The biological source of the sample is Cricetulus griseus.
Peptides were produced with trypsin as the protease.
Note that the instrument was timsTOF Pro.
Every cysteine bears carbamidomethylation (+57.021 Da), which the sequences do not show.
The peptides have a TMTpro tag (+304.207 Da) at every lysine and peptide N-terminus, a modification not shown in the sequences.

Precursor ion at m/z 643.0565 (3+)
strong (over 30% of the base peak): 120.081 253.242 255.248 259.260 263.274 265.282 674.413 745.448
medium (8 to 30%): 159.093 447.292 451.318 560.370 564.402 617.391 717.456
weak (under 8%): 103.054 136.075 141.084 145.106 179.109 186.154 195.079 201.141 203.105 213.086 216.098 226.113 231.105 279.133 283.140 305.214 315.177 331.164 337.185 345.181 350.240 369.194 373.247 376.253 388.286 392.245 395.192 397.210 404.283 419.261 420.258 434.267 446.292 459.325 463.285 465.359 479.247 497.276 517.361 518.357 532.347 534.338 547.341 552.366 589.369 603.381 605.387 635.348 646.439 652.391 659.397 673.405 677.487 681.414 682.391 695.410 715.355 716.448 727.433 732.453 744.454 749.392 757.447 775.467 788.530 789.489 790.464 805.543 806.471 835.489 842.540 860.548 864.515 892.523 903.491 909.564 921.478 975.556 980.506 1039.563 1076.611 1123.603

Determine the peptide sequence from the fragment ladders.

A neutral mass of 1926.148 Da follows from the precursor at m/z 643.0565 with charge 3+.

y series read C-terminus first; origin at water plus a proton (19.018):
y1 451.318: +432.300 = K(+304.21)
y2 564.402: +113.084 = L/I
y3 677.487: +113.085 = L/I
y4 805.543: +128.056 = Q
Delta mass, final y ion to intact peptide (MH+): 1121.61 = a stretch of undetermined residues

With a proton (1.007) as the starting point, the b ladder from the N-terminus reads:
b1 376.253: +375.246 = A with the terminal +304.21
b2 447.292: +71.039 = A
b3 560.370: +113.078 = L/I
b4 617.391: +57.021 = G
b5 674.413: +57.022 = G
b6 745.448: +71.035 = A
b7 892.523: +147.075 = F

The complement of y 805.543 lies 230.10 from b 892.523: possibly E + T, or M + V (order not shown)

Putting the steps together: AALGGAF(230.10 Da)QLLK. This is not a full sequence. L stands for leucine or isoleucine, which have the same mass.

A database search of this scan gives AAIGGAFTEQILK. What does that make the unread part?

230.10 = TE (calculated 230.090)
Whole peptide: calculated 1926.144 Da, measured 1926.148.

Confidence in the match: 0.99
Peak identities: {"120.081": "immonium F", "305.214": "tag ion", "376.253": "b1", "447.292": "b2", "451.318": "y1", "560.370": "b3", "564.402": "y2", "617.391": "b4", "674.413": "b5", "677.487": "y3", "717.456": "a6", "727.433": "b6-H2O", "745.448": "b6", "805.543": "y4", "892.523": "b7", "975.556": "b8-H2O"}